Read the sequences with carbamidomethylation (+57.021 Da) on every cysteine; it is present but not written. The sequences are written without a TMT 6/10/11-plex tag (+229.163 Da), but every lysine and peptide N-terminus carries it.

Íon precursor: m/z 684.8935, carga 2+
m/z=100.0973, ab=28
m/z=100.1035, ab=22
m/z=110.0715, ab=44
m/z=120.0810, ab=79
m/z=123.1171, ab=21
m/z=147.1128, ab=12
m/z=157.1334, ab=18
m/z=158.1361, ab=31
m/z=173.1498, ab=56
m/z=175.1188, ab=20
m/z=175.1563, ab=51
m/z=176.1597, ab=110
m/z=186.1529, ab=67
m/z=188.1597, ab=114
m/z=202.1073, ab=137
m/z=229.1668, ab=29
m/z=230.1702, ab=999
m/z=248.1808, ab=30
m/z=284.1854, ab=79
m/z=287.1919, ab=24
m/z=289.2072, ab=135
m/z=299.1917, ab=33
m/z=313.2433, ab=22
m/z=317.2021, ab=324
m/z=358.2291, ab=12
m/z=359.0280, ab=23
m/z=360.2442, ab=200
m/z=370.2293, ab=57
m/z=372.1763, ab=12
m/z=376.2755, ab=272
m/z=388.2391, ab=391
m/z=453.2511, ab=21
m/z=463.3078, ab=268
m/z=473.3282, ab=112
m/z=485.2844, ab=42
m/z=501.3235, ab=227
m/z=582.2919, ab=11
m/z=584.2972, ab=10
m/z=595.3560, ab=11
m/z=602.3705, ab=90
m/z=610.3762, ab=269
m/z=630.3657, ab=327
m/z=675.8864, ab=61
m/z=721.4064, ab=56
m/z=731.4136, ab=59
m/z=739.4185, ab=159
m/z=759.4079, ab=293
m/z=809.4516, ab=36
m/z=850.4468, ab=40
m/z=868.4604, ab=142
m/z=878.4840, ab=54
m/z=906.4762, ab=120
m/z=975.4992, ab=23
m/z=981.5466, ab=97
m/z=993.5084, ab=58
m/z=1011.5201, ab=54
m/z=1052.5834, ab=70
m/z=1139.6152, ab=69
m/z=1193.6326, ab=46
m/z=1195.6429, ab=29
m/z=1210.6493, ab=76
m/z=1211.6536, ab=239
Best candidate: SALEEFSK - high, 99%
Elemental formula: C56[13C]8H103N11[15N]2O19; Calculated monoisotopic mass: 1367.7702 Da; Precursor mass error: +1.6 ppm; Intensity explained: 75%; Protein: SWI/SNF complex subunit SMARCC2 (Smarcc2, Q6PDG5); Protein positions: 695-702
Marked peaks:
tag ion: 230.1702
b_2: 388.2391
b_4: 630.3657
b_1: 317.2021
b_5: 759.4079
y_1: 376.2755
y_3: 610.3762
y_2: 463.3078
b_3: 501.3235
a_2: 360.2442
y_4: 739.4185
y_5: 868.4604
a_1: 289.2072
b_6: 906.4762
a_3: 473.3282
y_6: 981.5466
a_4: 602.3705
imm(F): 120.0810
y_7: 1052.5834
prec-H2O²⁺: 675.8864
a_5: 731.4136
b_7: 993.5084
b_2-H2O: 370.2293
y_4-H2O: 721.4064
a_6: 878.4840
y_5-H2O: 850.4468
b_7-H2O: 975.4992
internal-LEE: 372.1763

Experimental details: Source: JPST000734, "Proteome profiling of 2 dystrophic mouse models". The analysed material came from Mus musculus. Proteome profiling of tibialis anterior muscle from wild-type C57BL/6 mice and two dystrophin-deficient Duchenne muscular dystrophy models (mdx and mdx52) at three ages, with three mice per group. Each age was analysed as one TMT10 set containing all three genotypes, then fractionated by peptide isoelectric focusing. Sample details: strain: C57BL/6 background; material: tibialis anterior muscle; health: mixed: healthy and Duchenne muscular dystrophy models; multiplexed genotypes: wild type, mdx, mdx52 (3 mice each); fraction: IEF fraction 52. For digestion, trypsin was used. Recorded with HCD fragmentation (instrument: Q Exactive).